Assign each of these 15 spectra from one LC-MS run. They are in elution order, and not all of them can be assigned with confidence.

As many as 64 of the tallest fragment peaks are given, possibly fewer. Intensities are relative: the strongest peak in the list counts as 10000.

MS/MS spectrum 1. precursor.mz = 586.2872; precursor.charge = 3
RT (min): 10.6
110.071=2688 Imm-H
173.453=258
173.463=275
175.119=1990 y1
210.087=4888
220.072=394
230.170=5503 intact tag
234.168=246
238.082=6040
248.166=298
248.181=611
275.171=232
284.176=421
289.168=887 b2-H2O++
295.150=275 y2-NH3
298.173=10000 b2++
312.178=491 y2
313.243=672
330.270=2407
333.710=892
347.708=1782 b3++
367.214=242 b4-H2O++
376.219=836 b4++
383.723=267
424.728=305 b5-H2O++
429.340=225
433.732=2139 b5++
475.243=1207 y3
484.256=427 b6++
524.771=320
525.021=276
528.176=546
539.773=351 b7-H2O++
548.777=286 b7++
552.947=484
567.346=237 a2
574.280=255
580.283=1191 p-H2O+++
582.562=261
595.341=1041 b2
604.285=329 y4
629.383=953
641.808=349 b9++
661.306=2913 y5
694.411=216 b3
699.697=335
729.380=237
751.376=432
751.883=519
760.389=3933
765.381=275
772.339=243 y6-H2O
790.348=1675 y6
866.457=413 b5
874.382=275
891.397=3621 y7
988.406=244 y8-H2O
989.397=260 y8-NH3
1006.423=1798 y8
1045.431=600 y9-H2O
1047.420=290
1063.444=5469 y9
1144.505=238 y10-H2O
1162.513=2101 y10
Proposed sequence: [TMT6plex]-HK[Succinyl]VGDTEGEYHR (85%)

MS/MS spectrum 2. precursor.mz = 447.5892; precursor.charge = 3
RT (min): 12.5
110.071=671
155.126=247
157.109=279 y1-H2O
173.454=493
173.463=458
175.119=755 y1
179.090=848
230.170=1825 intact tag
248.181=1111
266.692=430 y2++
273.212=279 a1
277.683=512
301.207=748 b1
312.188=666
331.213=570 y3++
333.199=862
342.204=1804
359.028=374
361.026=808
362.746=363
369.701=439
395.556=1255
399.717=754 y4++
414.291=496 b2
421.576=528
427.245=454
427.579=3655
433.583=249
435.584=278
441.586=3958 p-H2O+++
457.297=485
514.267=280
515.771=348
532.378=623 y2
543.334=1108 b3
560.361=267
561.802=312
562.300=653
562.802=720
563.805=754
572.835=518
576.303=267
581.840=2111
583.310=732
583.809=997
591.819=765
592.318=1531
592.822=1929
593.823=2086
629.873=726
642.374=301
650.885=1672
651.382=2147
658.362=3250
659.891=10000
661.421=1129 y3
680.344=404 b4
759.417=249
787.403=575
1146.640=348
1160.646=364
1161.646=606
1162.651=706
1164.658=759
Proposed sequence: [TMT6plex]-AIEDEK[TMT6plex]R plus a sodium ion in place of a proton (+21.982 Da), site not determined (75%)

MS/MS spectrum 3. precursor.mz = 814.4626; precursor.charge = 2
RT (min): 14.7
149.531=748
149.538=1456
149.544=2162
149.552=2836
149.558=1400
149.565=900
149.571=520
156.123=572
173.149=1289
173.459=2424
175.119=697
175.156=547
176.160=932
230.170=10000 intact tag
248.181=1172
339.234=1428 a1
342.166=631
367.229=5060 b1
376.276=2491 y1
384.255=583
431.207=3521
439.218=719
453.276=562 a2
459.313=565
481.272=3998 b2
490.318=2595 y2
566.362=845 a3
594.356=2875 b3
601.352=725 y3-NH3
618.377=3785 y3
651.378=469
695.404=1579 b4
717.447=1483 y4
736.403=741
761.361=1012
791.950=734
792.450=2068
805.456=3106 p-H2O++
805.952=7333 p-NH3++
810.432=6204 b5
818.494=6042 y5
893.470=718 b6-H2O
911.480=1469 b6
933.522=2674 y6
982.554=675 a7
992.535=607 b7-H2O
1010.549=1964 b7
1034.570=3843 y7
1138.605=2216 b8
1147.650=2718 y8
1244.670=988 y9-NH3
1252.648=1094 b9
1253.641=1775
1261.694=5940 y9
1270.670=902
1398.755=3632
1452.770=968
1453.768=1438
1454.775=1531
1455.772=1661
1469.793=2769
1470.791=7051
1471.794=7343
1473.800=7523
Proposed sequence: [TMT6plex]-HNLTDTVQNK[TMT6plex] (99%)

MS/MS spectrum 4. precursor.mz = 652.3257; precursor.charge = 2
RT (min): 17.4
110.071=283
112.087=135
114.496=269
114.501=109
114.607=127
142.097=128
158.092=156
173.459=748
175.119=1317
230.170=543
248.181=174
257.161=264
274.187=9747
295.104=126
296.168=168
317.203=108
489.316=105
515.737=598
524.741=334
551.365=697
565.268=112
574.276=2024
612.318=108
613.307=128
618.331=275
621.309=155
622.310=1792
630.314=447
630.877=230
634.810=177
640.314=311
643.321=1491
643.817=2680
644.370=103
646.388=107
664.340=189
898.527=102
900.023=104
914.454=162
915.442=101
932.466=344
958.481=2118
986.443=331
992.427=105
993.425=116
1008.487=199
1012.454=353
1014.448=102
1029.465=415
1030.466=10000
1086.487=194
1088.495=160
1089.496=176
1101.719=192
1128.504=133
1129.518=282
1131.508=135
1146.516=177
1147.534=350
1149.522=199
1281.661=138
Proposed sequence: no reliable match

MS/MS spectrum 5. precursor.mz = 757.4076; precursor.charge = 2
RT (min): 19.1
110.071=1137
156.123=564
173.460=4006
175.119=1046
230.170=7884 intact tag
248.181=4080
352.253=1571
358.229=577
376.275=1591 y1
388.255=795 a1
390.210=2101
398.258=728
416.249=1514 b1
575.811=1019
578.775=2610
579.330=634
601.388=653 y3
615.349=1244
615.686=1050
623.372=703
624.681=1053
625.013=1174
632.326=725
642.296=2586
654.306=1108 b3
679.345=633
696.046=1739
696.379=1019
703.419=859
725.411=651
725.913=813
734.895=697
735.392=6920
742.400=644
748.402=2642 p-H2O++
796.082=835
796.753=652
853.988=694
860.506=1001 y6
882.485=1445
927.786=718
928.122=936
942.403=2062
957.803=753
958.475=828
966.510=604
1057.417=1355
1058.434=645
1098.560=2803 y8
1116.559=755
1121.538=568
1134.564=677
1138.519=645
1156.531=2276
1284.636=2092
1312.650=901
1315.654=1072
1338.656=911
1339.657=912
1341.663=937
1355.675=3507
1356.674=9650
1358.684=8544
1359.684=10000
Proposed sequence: [TMT6plex]-WSEGTTPQK[TMT6plex], carrying a sodium ion in place of a proton (+21.982 Da) at an undetermined site (30%)

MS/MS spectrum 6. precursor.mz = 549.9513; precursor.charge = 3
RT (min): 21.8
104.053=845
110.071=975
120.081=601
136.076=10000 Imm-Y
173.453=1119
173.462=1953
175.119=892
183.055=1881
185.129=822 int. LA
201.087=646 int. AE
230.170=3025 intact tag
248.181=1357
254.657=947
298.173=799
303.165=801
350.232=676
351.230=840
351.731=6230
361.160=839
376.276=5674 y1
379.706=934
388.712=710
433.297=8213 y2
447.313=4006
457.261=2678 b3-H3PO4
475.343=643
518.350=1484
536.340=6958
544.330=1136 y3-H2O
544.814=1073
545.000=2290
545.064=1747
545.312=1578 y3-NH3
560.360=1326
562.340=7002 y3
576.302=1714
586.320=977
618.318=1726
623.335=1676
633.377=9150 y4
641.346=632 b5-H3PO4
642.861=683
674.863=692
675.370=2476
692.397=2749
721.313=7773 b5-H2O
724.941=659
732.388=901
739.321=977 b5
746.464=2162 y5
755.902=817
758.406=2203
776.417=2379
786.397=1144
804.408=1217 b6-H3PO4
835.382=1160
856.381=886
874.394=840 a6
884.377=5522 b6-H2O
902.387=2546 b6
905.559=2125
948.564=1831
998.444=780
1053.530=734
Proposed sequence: [TMT6plex]-ASS[Phospho]PSYLAEGK[TMT6plex] (80%) or [TMT6plex]-AS[Phospho]SPSYLAEGK[TMT6plex] (20%)

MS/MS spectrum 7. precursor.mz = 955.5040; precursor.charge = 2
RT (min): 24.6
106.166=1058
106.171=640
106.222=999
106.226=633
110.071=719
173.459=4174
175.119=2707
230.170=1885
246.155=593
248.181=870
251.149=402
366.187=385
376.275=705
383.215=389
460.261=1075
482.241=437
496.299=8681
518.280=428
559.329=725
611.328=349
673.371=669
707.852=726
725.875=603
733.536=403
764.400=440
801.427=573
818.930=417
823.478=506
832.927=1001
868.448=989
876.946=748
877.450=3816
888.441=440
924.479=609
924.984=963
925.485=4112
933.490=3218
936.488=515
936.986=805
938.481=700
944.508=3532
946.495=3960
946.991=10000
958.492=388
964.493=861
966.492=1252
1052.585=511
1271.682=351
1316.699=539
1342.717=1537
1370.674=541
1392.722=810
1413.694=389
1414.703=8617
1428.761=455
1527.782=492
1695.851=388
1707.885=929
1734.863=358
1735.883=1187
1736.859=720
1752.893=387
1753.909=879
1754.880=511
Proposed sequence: not identified

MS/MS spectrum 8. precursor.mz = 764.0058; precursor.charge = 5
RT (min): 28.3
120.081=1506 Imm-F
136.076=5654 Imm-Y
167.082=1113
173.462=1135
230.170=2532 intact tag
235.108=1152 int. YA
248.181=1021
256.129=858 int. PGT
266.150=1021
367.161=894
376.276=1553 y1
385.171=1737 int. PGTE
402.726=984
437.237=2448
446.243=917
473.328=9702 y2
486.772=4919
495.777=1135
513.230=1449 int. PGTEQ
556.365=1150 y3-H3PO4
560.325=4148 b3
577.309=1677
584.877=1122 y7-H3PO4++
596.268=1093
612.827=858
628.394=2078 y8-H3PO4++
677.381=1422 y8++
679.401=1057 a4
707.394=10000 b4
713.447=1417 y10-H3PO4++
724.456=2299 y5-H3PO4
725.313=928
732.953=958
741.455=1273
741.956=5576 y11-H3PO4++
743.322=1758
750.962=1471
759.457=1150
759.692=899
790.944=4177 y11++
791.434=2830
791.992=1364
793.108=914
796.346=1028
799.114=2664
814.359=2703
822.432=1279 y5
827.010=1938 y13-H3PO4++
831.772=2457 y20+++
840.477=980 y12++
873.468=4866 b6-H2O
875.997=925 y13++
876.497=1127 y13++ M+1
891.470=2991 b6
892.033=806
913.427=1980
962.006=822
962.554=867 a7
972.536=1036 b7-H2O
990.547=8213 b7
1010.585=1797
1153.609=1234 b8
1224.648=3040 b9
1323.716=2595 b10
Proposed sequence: [TMT6plex]-TTQFPSVYAVPGTEQTEAVGGLSSK[TMT6plex]PAT[Phospho]PK[TMT6plex] (99%)

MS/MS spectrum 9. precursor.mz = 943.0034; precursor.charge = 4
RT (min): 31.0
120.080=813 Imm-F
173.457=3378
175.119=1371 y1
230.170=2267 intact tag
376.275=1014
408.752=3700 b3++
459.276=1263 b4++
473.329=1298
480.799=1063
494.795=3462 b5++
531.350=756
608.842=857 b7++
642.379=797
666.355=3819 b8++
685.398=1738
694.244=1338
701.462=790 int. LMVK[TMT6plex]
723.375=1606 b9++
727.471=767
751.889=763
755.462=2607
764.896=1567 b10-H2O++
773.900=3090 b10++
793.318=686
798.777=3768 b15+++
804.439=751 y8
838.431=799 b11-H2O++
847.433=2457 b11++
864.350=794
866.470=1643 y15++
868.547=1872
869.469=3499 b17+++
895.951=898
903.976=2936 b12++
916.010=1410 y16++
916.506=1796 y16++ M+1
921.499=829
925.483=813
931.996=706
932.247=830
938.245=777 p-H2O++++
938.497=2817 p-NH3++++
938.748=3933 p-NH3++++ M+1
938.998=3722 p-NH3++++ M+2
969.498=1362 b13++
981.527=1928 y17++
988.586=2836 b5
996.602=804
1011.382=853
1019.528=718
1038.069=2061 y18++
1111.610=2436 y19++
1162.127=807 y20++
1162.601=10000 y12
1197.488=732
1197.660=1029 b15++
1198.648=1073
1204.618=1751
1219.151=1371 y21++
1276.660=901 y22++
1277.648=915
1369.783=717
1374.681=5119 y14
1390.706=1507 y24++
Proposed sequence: [TMT6plex]-NK[TMT6plex]DTAPMDNTFLMVK[TMT6plex]PN[Deamidated]GPGFTGGGFPLR via the M+1 peak (90%)

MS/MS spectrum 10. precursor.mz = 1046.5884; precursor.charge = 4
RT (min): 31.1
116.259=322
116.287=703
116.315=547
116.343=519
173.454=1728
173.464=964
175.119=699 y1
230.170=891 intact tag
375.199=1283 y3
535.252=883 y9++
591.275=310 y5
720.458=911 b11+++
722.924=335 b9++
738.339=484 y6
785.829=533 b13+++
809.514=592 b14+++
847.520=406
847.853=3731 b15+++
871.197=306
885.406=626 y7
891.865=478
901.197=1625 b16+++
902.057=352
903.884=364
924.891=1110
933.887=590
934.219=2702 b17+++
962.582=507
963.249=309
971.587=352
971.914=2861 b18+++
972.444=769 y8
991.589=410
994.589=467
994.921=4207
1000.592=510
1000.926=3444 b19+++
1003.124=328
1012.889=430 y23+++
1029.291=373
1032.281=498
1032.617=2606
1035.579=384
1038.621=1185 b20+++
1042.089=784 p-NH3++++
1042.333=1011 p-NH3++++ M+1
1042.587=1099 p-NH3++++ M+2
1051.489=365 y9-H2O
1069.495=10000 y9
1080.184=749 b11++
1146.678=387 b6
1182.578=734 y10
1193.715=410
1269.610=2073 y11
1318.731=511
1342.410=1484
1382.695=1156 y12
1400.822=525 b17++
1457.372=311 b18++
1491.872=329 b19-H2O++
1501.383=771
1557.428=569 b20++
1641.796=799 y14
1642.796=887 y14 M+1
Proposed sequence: [TMT6plex]-LK[TMT6plex]ETSENALK[TMT6plex]K[TMT6plex]PVADC[Carbamidomethyl]VISIPSFFTDAER via the M+1 peak (99%)

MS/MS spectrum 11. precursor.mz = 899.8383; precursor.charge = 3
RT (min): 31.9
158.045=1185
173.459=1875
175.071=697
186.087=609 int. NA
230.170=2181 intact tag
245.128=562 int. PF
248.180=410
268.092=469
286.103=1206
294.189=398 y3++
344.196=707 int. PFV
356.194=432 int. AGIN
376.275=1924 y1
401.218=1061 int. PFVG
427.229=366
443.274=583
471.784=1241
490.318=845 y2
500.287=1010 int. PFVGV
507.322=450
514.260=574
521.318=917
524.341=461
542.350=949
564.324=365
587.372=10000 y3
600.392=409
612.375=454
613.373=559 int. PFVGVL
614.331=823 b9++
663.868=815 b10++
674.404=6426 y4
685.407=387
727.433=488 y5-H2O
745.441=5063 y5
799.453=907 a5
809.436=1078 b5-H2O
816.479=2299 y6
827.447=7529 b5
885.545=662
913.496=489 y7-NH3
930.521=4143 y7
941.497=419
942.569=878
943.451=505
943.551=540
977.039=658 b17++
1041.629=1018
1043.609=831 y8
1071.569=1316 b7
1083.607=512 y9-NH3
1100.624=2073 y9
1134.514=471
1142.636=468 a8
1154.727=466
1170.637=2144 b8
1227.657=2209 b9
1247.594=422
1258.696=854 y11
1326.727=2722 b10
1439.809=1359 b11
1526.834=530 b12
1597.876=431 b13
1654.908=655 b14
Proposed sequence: [TMT6plex]-GQPSK[Succinyl]PFVGVLSAGINAASPNK[TMT6plex] (90%)

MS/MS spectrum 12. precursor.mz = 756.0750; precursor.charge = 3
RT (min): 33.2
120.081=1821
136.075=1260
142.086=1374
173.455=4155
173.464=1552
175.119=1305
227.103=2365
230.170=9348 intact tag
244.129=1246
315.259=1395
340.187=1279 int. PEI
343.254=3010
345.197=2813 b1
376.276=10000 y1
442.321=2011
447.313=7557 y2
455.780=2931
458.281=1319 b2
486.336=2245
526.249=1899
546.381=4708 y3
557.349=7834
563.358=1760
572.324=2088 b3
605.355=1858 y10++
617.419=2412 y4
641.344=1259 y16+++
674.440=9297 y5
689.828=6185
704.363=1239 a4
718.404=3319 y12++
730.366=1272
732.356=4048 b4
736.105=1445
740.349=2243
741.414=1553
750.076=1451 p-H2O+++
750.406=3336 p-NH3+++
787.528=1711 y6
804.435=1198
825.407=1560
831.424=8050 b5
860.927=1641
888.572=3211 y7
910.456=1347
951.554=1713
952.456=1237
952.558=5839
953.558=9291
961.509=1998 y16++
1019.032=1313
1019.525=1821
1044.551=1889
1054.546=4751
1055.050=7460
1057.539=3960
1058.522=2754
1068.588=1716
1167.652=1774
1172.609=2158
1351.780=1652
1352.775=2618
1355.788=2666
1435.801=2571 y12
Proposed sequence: [TMT6plex]-DLNC[Carbamidomethyl]VPEIADTLGAVAK[TMT6plex] + a sodium ion in place of a proton (+21.982 Da) (site open) (90%)

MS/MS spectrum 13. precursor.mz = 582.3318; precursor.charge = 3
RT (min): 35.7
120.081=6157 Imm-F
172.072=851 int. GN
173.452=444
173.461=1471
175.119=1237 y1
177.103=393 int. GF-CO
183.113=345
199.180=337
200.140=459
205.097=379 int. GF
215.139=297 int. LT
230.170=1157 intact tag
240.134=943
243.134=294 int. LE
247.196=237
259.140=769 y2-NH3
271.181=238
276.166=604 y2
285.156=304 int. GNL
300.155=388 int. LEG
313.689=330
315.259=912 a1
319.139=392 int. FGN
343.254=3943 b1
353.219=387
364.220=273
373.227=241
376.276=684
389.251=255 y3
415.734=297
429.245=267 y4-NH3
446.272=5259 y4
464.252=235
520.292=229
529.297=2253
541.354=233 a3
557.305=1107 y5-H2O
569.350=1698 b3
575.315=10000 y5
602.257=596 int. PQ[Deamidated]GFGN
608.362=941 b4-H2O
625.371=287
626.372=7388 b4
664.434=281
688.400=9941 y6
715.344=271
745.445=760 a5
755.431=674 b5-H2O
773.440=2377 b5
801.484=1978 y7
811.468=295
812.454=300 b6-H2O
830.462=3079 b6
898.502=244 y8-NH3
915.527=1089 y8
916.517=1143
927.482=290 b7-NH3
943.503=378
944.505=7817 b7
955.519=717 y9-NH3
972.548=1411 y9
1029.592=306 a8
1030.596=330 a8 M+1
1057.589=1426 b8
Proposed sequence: [TMT6plex]-IPQ[Deamidated]GFGNLLEGLTR (98%)

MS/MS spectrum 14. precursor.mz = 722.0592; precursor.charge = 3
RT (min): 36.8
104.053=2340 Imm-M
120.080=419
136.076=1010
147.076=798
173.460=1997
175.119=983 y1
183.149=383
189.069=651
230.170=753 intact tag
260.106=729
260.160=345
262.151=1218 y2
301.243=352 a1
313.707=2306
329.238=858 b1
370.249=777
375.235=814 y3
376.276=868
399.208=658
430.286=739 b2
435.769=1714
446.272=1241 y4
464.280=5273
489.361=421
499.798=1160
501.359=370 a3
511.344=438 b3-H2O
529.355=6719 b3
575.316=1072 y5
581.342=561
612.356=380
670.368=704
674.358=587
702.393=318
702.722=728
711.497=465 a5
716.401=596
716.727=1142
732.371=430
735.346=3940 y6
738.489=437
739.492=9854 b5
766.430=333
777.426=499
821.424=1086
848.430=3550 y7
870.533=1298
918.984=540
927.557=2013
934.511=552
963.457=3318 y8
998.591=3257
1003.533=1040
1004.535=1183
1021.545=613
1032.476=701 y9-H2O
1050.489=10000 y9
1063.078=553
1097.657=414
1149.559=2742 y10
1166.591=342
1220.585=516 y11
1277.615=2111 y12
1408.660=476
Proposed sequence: [TMT6plex]-VTVPLM[Oxidation]GAVSDLC[Carbamidomethyl]EALSR via the M+1 peak (90%)

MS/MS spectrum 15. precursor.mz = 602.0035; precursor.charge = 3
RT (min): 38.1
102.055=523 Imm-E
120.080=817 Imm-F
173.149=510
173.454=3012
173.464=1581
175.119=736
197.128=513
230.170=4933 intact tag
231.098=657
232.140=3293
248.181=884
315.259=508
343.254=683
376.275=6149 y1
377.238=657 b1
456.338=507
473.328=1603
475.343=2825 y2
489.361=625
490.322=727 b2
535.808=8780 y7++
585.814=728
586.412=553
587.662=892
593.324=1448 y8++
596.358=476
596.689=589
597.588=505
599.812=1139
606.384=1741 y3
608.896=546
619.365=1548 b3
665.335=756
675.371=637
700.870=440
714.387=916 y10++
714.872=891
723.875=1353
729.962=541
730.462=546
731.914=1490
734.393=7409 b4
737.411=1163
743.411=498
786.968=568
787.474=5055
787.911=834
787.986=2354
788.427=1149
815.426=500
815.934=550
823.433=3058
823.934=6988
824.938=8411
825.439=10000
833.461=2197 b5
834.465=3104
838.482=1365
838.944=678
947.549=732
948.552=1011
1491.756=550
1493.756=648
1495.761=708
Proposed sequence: [TMT6plex]-FLEDVITEMVK[TMT6plex], carrying a sodium ion in place of a proton (+21.982 Da) at an undetermined site (90%)

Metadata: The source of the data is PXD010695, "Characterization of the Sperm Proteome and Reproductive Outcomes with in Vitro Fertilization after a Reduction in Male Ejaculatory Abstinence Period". The material is from Homo sapiens. Sample conditions: material: sperm from semen; clinical group: normal. The peptides come from proteins digested with trypsin. The mass spectrometer used was Orbitrap Fusion, with HCD as the fragmentation method.